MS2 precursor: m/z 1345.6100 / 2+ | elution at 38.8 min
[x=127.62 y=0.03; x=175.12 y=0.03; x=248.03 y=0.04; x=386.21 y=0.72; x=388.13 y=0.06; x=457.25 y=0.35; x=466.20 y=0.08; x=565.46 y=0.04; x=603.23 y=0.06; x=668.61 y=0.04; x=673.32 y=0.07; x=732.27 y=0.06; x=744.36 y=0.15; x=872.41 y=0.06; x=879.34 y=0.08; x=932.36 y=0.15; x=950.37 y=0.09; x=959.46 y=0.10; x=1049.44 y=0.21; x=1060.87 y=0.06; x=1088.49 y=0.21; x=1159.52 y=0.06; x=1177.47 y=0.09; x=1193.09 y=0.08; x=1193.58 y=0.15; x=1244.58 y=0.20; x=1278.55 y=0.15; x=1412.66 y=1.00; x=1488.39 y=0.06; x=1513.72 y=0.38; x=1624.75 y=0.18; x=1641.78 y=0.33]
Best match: SFEGAEEEAVQTPAGVESGAASEAPGGR
Probability: 0.99
Also possible: none close
Modifications: none
Precursor mass error: -1.8 ppm
Matched intensity: 86%
Species: Homo sapiens
Precursor neutral mass: 2689.205 Da
Order taken from the database: S1-E8, P13-A14, G15-V16, G19-A20, S22-E23, P25-G27
Labelled peaks:
m/z 175.12: y1
m/z 386.21: y4
m/z 388.13: internal EEE
m/z 457.25: y5
m/z 603.23: b6-H2O
m/z 673.32: y7
m/z 732.27: b7-H2O
m/z 744.36: y8
m/z 872.41: y10
m/z 879.34: b8
m/z 932.36: b9-H2O
m/z 950.37: b9
m/z 959.46: y11
m/z 1049.44: b10
m/z 1088.49: y12
m/z 1244.58: y14
m/z 1278.55: b12
m/z 1412.66: y16
m/z 1513.72: y17
m/z 1624.75: y18-NH3
m/z 1641.78: y18

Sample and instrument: Sample origin: Homo sapiens. Precursors were fragmented using HCD.